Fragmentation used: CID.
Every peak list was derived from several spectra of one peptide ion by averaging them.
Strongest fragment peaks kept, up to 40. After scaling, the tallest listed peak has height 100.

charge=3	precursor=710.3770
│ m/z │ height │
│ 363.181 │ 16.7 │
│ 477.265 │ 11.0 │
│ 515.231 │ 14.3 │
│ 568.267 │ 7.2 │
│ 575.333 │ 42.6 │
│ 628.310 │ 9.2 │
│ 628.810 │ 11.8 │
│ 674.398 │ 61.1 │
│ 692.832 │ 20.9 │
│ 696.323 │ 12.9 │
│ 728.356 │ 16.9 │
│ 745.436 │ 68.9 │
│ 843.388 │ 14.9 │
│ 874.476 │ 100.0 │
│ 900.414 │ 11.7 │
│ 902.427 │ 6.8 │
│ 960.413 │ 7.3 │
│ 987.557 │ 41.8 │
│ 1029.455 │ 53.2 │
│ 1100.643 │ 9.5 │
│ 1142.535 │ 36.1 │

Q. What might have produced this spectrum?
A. KYFEQFGEILEAVVITDK (firm)

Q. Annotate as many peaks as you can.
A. y3 at 363.181; y5 at 575.333; y6 at 674.398; y7 at 745.436; y8 at 874.476; y9 at 987.557; y10 at 1100.643; b4 at 568.267; b5 at 696.323; b6 at 843.388; b7 at 900.414; b8 at 1029.455; b8 2+ at 515.231; b9 at 1142.535; b10 2+ at 628.310; b11 2+ at 692.832; b12 2+ at 728.356; b10 2+ isotope at 628.810

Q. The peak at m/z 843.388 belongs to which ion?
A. m/z 843.388 is assigned as b6, that is, the first 6 residues (KYFEQF), charge 1+.

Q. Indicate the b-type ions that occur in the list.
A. b4, b5, b6, b7, b8, b9, b10, b11 and b12.